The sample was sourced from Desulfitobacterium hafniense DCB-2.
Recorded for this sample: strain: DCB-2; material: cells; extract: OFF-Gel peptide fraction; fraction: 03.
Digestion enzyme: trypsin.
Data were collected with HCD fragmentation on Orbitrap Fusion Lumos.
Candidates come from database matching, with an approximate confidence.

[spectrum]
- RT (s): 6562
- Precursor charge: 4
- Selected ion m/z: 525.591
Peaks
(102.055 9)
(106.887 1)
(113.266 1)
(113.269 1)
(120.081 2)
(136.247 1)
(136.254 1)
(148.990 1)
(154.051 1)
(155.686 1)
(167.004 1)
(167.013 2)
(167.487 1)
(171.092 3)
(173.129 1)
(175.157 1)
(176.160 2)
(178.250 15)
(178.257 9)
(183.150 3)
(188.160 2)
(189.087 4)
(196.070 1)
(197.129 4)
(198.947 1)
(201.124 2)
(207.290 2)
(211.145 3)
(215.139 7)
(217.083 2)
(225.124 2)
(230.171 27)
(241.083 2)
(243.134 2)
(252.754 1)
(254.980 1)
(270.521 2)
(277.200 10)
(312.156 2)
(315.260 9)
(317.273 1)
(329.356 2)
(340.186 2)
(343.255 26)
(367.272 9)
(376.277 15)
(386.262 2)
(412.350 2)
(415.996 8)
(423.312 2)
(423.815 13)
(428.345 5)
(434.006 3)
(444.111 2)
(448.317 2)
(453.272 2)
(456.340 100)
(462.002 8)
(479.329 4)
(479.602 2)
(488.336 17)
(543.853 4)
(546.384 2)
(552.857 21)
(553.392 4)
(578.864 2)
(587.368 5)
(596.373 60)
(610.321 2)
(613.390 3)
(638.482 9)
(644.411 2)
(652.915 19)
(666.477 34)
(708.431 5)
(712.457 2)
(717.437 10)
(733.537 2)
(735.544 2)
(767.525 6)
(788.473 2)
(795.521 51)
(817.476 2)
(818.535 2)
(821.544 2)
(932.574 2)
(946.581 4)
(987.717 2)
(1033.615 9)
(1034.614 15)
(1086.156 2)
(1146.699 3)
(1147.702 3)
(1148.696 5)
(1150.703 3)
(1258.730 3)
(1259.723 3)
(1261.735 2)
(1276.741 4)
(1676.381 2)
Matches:
1) [TMT6plex]-ILPIEISEELK[TMT6plex]K[TMT6plex]	high
Modified residues: a TMT 6/10/11-plex tag on the N-terminus, a TMT 6/10/11-plex tag on K11 and a TMT 6/10/11-plex tag on K12 | Backbone bonds with an ion: 11 of 11 | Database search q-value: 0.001 | Neutral mass: 2098.335 Da | Residues the ladder does not order: none
Assignments: {"102.06": "imm(E)", "173.13": "internal-IS-CO", "183.15": "internal-LP-CO", "189.09": "internal-SE-CO", "201.12": "internal-IS", "211.15": "internal-LP", "215.14": "internal-IE-CO", "217.08": "internal-SE", "225.12": "internal-IE-H2O", "230.17": "whole tag", "243.13": "internal-IE", "315.26": "a1", "340.19": "internal-PIE", "343.26": "b1", "367.27": "y2²⁺", "376.28": "y1", "423.82": "y3²⁺", "428.35": "a2", "453.27": "internal-LPIE", "456.34": "b2", "479.33": "y4-H2O²⁺", "488.34": "y4²⁺", "543.85": "y5-H2O²⁺", "552.86": "y5²⁺", "553.39": "b3", "587.37": "y6-H2O²⁺", "596.37": "y6²⁺", "638.48": "a4", "652.92": "y7²⁺", "666.48": "b4", "708.43": "y8-H2O²⁺", "717.44": "y8²⁺", "733.54": "y2", "767.53": "a5", "795.52": "b5"}